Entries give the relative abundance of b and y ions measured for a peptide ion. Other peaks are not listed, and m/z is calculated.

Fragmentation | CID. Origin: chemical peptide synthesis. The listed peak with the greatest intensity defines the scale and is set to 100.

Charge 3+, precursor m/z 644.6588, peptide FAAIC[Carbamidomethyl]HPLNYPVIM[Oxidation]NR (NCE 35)
[219.113,7](b2) [275.144,1](y4²⁺)
[289.162,1](y2) [290.150,5](b3)
[373.205,32](y6²⁺) [399.192,1](b7²⁺)
[403.234,2](b4) [436.197,3](y3)
[454.737,9](y7²⁺) [455.734,2](b8²⁺)
[511.758,1](y8²⁺) [512.755,4](b9²⁺)
[549.281,13](y4) [563.265,1](b5)
[568.300,1](y9²⁺) [594.287,32](b10²⁺)
[616.826,8](y10²⁺) [648.350,1](y5)
[685.356,4](y11²⁺) [692.348,6](b12²⁺)
[700.324,2](b6) [745.403,49](y6)
[748.890,2](b13²⁺) [765.371,29](y12²⁺)
[797.376,1](b7) [822.407,24](b14²⁺)
[857.432,100](y14²⁺) [879.429,1](b15²⁺)
[892.950,10](y15²⁺) [908.466,3](y7)
[910.460,3](b8) [1022.509,2](y8)
[1024.503,6](b9) [1135.593,1](y9)
[1187.567,13](b10) [1232.646,1](y10)
[1369.704,1](y11) [1383.688,1](b12)

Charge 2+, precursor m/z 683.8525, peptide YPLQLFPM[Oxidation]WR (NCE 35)
[261.123,10](b2) [361.198,4](y2)
[374.207,11](b3) [376.681,1](y5²⁺)
[433.223,1](y6²⁺) [497.252,2](y7²⁺)
[502.266,22](b4) [508.234,3](y3)
[553.794,7](y8²⁺) [602.321,30](y9²⁺)
[605.286,100](y4) [615.350,28](b5)
[752.355,97](y5) [762.419,33](b6)
[859.471,1](b7) [865.439,83](y6)
[993.497,50](y7) [1006.507,3](b8)
[1106.582,26](y8) [1192.586,3](b9)
[1203.634,1](y9)

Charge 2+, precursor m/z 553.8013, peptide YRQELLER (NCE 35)
[175.119,32](y1) [265.668,1](y4²⁺)
[289.140,1](b4²⁺) [304.162,12](y2)
[320.172,22](b2) [330.190,1](y5²⁺)
[345.682,1](b5²⁺) [394.219,1](y6²⁺)
[402.224,1](b6²⁺) [417.246,14](y3)
[448.230,7](b3) [472.270,11](y7²⁺)
[530.330,61](y4) [577.273,44](b4)
[659.372,24](y5) [690.357,27](b5)
[787.431,73](y6) [803.441,44](b6)
[932.484,100](b7) [943.532,1](y7)

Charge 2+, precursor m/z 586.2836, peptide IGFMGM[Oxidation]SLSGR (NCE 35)
[171.113,1](b2) [175.119,1](y1)
[232.140,8](y2) [260.148,1](y5²⁺)
[318.181,27](b3) [319.172,30](y3)
[333.666,1](y6²⁺) [362.176,1](y7²⁺)
[427.697,10](y8²⁺) [432.257,10](y4)
[449.222,8](b4) [501.231,68](y9²⁺)
[506.243,4](b5) [519.289,23](y5)
[529.742,14](y10²⁺) [653.279,6](b6)
[666.324,13](y6) [723.345,100](y7)
[740.311,4](b7) [853.395,9](b8)
[854.386,50](y8) [940.427,3](b9)
[997.448,2](b10) [1001.454,7](y9)
[1058.476,14](y10)

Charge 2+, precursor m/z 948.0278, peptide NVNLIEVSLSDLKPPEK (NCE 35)
[276.155,1](y2) [328.162,6](b3)
[373.208,6](y3) [441.246,13](b4)
[457.253,1](y8²⁺) [470.261,100](y4)
[554.330,9](b5) [557.311,1](y10²⁺)
[598.356,12](y5) [606.845,1](y11²⁺)
[671.367,1](y12²⁺) [683.372,11](b6)
[711.440,21](y6) [713.401,1](b13²⁺)
[727.909,2](y13²⁺) [782.441,22](b7)
[784.451,4](y14²⁺) [810.454,1](b15²⁺)
[826.467,17](y7) [841.472,23](y15²⁺)
[869.473,10](b8) [874.975,1](b16²⁺)
[891.006,3](y16²⁺) [913.499,35](y8)
[982.557,8](b9) [1026.583,20](y9)
[1069.589,8](b10) [1113.615,64](y10)
[1184.616,16](b11) [1212.683,34](y11)
[1297.700,40](b12) [1341.726,53](y12)
[1425.795,13](b13) [1454.810,22](y13)
[1522.848,2](b14) [1567.894,4](y14)
[1619.900,1](b15) [1681.937,3](y15)
[1748.943,4](b16)

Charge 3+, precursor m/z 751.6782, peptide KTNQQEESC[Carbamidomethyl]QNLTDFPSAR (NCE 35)
[246.156,1](y2) [289.158,1](y5²⁺)
[333.188,2](y3) [344.193,1](b3)
[346.672,1](y6²⁺) [397.196,1](y7²⁺)
[430.241,48](y4) [453.738,1](y8²⁺)
[472.251,3](b4) [473.217,1](b8²⁺)
[510.759,1](y9²⁺) [553.233,1](b9²⁺)
[574.788,3](y10²⁺) [577.309,30](y5)
[600.310,6](b5) [617.262,7](b10²⁺)
[654.804,4](y11²⁺) [674.283,26](b11²⁺)
[692.336,34](y6) [698.320,7](y12²⁺)
[729.353,6](b6) [730.825,100](b12²⁺)
[762.841,1](y13²⁺) [781.349,20](b13²⁺)
[793.384,84](y7) [827.362,3](y14²⁺)
[838.863,33](b14²⁺) [858.395,10](b7)
[891.392,2](y15²⁺) [906.468,14](y8)
[945.427,4](b8) [960.923,5](b16²⁺)
[1004.439,3](b17²⁺) [1012.442,1](y17²⁺)
[1020.511,10](y9) [1062.966,1](y18²⁺)
[1105.458,6](b9) [1148.569,1](y10)
[1233.516,3](b10) [1308.600,1](y11)
[1347.559,1](b11) [1460.643,1](b12)
[1561.691,1](b13) [1676.718,1](b14)

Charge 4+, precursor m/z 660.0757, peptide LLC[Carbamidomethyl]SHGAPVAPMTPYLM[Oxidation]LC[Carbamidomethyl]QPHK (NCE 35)
[227.175,1](b2) [255.145,1](y4²⁺)
[284.172,1](y2) [306.152,1](b5²⁺)
[310.483,1](y7³⁺) [334.663,1](b6²⁺)
[335.160,1](y5²⁺) [348.177,1](y8³⁺)
[370.181,2](b7²⁺) [381.224,2](y3)
[387.206,2](b3) [391.703,1](y6²⁺)
[402.532,1](y9³⁺) [418.708,3](b8²⁺)
[434.883,1](y10³⁺) [468.242,11](b9²⁺)
[468.565,11](y11³⁺) [474.238,1](b4)
[503.761,16](b10²⁺) [509.283,1](y4)
[512.245,1](y12³⁺) [521.762,1](y8²⁺)
[544.596,88](y13³⁺) [552.287,4](b11²⁺)
[568.275,20](y14³⁺) [601.298,2](y15³⁺)
[603.294,2](y9²⁺) [611.297,3](b5)
[617.807,3](b12²⁺) [633.649,43](y16³⁺)
[651.820,10](y10²⁺) [668.318,1](b6)
[668.331,1](b13²⁺) [669.314,1](y5)
[676.335,1](y18³⁺) [702.344,9](y11²⁺)
[739.356,16](b7) [751.032,3](y20³⁺)
[767.864,3](y12²⁺) [782.398,1](y6)
[798.389,1](b15²⁺) [804.376,29](y21³⁺)
[816.391,100](y13²⁺) [836.408,1](b8)
[842.070,3](y22³⁺) [851.909,20](y14²⁺)
[901.444,3](y15²⁺) [928.449,1](b17²⁺)
[929.433,1](y7) [935.477,7](b9)
[949.970,7](y16²⁺) [984.991,1](b18²⁺)
[985.488,1](y17²⁺) [1006.514,25](b10)
[1013.999,1](y18²⁺) [1042.517,1](y8)
[1065.006,1](b19²⁺) [1082.529,1](y19²⁺)
[1103.567,1](b11) [1177.562,1](b21²⁺)
[1205.581,1](y9) [1234.607,1](b12)
[1262.602,1](y22²⁺) [1302.633,1](y10)

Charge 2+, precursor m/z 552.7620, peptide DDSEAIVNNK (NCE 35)
[231.061,8](b2) [261.156,7](y2)
[294.179,1](y5²⁺) [318.093,5](b3)
[375.199,61](y3) [394.219,1](y7²⁺)
[437.735,11](y8²⁺) [447.136,13](b4)
[474.267,100](y4) [518.173,29](b5)
[587.351,47](y5) [631.257,67](b6)
[658.388,50](y6) [730.325,43](b7)
[787.431,11](y7) [844.368,7](b8)
[874.463,18](y8) [958.411,3](b9)
[989.490,1](y9)

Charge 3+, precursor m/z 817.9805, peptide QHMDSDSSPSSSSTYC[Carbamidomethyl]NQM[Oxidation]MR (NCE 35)
[266.125,5](b2) [291.130,1](y4²⁺)
[306.159,20](y2) [348.152,3](y5²⁺)
[357.629,4](b6²⁺) [397.165,5](b3)
[401.145,3](b7²⁺) [444.661,5](b8²⁺)
[453.195,33](y3) [493.188,2](b9²⁺)
[509.699,24](y7²⁺) [512.192,3](b4)
[560.223,14](y8²⁺) [580.220,9](b11²⁺)
[581.253,22](y4) [599.224,3](b5)
[603.739,10](y9²⁺) [623.736,14](b12²⁺)
[647.255,18](y10²⁺) [667.252,19](b13²⁺)
[690.771,52](y11²⁺) [695.296,64](y5)
[714.251,5](b6) [717.776,13](b14²⁺)
[734.287,4](y12²⁺) [782.813,67](y13²⁺)
[799.307,20](b15²⁺) [801.283,65](b7)
[826.329,4](y14²⁺) [855.327,100](y6)
[879.323,36](b16²⁺) [888.315,30](b8)
[927.359,11](y16²⁺) [936.344,12](b17²⁺)
[970.875,1](y17²⁺) [985.368,4](b9)
[1000.373,43](b18²⁺) [1018.390,62](y7)
[1072.400,9](b10) [1073.891,46](b19²⁺)
[1119.438,36](y8) [1139.411,30](b20²⁺)
[1159.432,3](b11) [1162.438,2](y20²⁺)
[1206.470,23](y9) [1246.464,4](b12)
[1293.502,8](y10) [1333.496,2](b13)
[1380.534,2](y11) [1434.544,2](b14)
[1467.566,1](y12) [1597.607,1](b15)

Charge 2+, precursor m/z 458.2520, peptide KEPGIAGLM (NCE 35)
[150.058,28](y1) [258.145,12](b2)
[263.142,8](y2) [263.155,8](b5²⁺)
[298.674,1](b6²⁺) [320.164,11](y3)
[327.184,5](b7²⁺) [355.198,1](b3)
[383.727,63](b8²⁺) [391.201,49](y4)
[412.219,2](b4) [504.285,1](y5)
[525.303,66](b5) [561.307,2](y6)
[596.340,31](b6) [653.362,32](b7)
[658.359,86](y7) [766.446,100](b8)
[787.402,1](y8)

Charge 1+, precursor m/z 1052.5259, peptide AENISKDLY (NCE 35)
[295.165,1](y2) [315.130,4](b3)
[410.192,1](y3) [428.214,9](b4)
[515.246,12](b5) [538.287,12](y4)
[625.319,24](y5) [643.341,8](b6)
[738.403,5](y6) [758.368,50](b7)
[852.446,16](y7) [871.452,100](b8)
[981.489,1](y8)

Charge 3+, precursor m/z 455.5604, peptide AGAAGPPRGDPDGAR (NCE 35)
[129.066,1](b2) [175.119,1](y1)
[200.103,8](b3) [246.156,1](y2)
[258.132,2](y5²⁺) [271.140,10](b4)
[303.178,1](y3) [315.646,1](y6²⁺)
[328.162,12](b5) [339.688,1](b8²⁺)
[344.156,1](y7²⁺) [368.198,1](b9²⁺)
[418.204,1](y4) [422.207,1](y8²⁺)
[425.214,1](b6) [425.712,4](b10²⁺)
[470.733,1](y9²⁺) [474.238,1](b11²⁺)
[515.257,5](y5) [519.260,42](y10²⁺)
[522.267,1](b7) [531.752,1](b12²⁺)
[547.771,100](y11²⁺) [560.263,1](b13²⁺)
[583.289,42](y12²⁺) [618.808,18](y13²⁺)
[647.318,10](y14²⁺) [687.306,1](y7)
[735.390,1](b9) [850.417,1](b10)